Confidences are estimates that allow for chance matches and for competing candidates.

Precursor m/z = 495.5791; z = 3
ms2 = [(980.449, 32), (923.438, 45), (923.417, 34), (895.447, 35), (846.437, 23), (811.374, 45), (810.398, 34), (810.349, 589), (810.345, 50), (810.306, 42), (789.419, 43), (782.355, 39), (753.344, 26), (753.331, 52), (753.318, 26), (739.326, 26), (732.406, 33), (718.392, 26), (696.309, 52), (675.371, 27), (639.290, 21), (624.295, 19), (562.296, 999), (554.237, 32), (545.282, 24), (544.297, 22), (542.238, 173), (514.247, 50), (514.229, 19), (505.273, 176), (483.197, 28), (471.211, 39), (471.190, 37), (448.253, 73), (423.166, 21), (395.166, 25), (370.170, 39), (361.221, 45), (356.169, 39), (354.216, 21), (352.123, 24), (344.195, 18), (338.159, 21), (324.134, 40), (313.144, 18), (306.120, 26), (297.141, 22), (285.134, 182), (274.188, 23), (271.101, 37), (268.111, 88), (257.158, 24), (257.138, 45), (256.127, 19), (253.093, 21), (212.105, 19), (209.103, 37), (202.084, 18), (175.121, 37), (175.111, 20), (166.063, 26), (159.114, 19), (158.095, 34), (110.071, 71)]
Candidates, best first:
  FHADAPGGGLGGSSVR	99%
Modified residues: none; Monoisotopic mass: 1483.7168 Da; Precursor mass error: -0.9 ppm; Bonds covered: 14 of 15; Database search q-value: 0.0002; Observed mass: 1483.715 Da; Order not fixed by the main ion series: F1-H2
Assignments: 175.12 -> y1, 274.19 -> y2, 361.22 -> y3, 448.25 -> y4, 505.27 -> y5, 562.30 -> y6, 675.37 -> y7, 732.41 -> y8, 789.42 -> y9, 846.44 -> y10, 285.13 -> b2, 356.17 -> b3, 471.19 -> b4, 542.24 -> b5, 639.29 -> b6, 696.31 -> b7, 753.33 -> b8, 810.35 -> b9, 923.44 -> b10, 980.45 -> b11, 158.10 -> y1-NH3, 257.16 -> y2-NH3, 344.20 -> y3-NH3, 338.16 -> b3-H2O, 257.14 -> a2, 782.36 -> a9, 895.45 -> a10, 202.08 -> int GGS, 209.10 -> int HA, 212.11 -> int PGG, 395.17 -> int HADA, 110.07 -> immonium H

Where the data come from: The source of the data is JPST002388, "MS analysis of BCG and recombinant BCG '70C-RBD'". Experimental condition: organism: Mycobacterium bovis BCG; medium: Sauton medium; extract: SDS-PAGE gel band, in-gel trypsin digest. Proteins were proteolysed with trypsin. The mass spectrometer used for acquisition was TripleTOF 5600.